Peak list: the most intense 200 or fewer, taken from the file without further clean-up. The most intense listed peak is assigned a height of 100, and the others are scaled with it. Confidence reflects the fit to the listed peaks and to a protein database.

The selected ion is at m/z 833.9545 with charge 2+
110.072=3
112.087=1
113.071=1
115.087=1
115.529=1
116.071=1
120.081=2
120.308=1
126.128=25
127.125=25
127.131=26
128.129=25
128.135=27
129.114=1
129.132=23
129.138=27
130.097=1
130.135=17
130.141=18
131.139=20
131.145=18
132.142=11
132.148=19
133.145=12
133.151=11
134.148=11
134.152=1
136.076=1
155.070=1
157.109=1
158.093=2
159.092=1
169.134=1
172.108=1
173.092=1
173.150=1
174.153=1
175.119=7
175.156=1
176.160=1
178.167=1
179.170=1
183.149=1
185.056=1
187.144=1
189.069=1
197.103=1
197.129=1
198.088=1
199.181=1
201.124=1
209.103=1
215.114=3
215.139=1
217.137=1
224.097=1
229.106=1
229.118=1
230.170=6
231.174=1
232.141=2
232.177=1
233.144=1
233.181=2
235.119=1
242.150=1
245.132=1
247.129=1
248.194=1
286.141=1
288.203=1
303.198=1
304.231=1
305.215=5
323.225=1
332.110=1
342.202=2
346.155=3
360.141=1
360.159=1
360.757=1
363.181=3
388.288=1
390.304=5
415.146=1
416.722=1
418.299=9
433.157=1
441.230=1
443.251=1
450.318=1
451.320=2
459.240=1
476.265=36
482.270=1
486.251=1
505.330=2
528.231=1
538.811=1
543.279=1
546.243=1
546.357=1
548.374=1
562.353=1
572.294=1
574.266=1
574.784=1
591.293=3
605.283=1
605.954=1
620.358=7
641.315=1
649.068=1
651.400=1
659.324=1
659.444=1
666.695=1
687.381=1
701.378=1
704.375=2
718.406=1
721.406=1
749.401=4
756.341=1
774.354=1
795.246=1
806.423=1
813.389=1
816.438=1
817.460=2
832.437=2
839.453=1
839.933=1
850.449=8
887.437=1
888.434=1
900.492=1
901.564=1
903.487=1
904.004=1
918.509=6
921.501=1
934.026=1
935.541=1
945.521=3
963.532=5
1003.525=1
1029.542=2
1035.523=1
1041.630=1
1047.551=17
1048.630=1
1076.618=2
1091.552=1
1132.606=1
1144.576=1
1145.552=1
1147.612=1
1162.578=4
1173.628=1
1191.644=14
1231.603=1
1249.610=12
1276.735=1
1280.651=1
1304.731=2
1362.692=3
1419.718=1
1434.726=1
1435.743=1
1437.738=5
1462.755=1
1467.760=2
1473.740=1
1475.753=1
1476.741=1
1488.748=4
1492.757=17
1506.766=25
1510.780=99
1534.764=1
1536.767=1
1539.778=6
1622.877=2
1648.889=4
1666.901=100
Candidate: [+304.2071]-LSDETLLDIMGR [near certain]
Modified residues: a TMTpro tag on the N-terminus; Monoisotopic mass: 1665.8932 Da; Intensity explained: 73%; Organism: Python bivittatus; Order not fixed by the main ion series: none
Fragment annotation:
112.087 R-NH3 immonium
126.128 reporter ion
127.125 reporter ion
127.131 reporter ion
128.129 reporter ion
128.135 reporter ion
129.114 R immonium
129.132 reporter ion
129.138 reporter ion
130.135 reporter ion
130.141 reporter ion
131.139 reporter ion
131.145 reporter ion
132.142 reporter ion
132.148 reporter ion
133.145 reporter ion
133.151 reporter ion
134.148 reporter ion
134.152 reporter ion
157.109 y1-H2O
158.093 y1-NH3
175.119 y1
215.114 y2-NH3
232.141 y2
233.144 y2 iso1
305.215 whole tag
332.110 internal SDE
342.202 internal LLD
346.155 y3-NH3
360.159 internal DIM
363.181 y3
390.304 a1
418.299 b1
433.157 internal SDET
443.251 internal TLLD
459.240 y4-NH3
476.265 y4
505.330 b2
574.266 y5-NH3
591.293 y5
620.358 b3
704.375 y6
721.406 a4
749.401 b4
817.460 y7
850.449 b5
900.492 y8-H2O
918.509 y8
935.541 a6
945.521 b6-H2O
963.532 b6
1029.542 y9-H2O
1047.551 y9
1076.618 b7
1144.576 y10-H2O
1145.552 y10-NH3
1162.578 y10
1173.628 b8-H2O
1191.644 b8
1231.603 y11-H2O
1249.610 y11
1276.735 a9
1304.731 b9
1666.901 precursor

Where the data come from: Source organism: Python bivittatus. Sample details: material: heart ventricle tissue; mixed: pooled feeding timepoints (TMT multiplex). Protease for the digest: trypsin. MS used: Q Exactive HF-X. These are deconvoluted peaks, so an ion of higher charge, the precursor included, can appear at its 1+ m/z.